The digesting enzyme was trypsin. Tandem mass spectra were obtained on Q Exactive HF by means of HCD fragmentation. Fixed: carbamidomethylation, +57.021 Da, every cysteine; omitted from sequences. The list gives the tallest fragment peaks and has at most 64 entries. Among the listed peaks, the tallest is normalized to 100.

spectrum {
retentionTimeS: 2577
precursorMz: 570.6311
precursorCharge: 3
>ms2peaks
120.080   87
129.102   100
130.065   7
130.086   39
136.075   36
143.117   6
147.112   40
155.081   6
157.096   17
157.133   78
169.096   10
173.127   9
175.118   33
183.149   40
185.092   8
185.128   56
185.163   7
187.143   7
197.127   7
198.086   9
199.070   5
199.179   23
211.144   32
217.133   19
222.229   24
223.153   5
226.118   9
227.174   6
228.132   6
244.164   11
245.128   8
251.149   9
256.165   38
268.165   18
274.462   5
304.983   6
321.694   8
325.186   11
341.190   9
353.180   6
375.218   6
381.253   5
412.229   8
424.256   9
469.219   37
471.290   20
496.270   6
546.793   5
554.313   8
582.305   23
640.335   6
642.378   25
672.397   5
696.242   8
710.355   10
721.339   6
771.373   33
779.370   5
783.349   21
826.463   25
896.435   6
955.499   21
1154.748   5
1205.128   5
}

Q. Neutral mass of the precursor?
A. Using (m/z − 1.00728) × 3, the mass is 1708.871 Da.

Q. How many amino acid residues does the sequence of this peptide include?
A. Number of residues: 16.

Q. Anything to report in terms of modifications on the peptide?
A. Yes. Reportable: oxidation on M3.

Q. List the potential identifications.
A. HLM[Oxidation]ALQSSPSPAVLDK
Conf.: confident
Close rivals: none in contention

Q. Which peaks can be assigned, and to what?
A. y1-H2O+ at 129.10 | y1-NH3+ at 130.09 | y1+ at 147.11 | a2+ at 223.15 | b2+ at 251.15 | y6++ at 321.69 | y3+ at 375.22 | b4+ at 469.22 | a5+ at 554.31 | b5+ at 582.31 | y6+ at 642.38 | b6+ at 710.36 | y8+ at 826.46

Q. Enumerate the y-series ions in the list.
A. y1, y3, y6 and y8.

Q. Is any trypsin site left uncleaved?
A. Missed cleavages: none.

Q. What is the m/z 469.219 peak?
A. m/z: 469.219 | Ion: b4+ | Description: the first 4 residues (HLMA), charge 1+

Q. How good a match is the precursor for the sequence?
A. The m/z should be 570.6345 in theory, so the error is -6.0 ppm.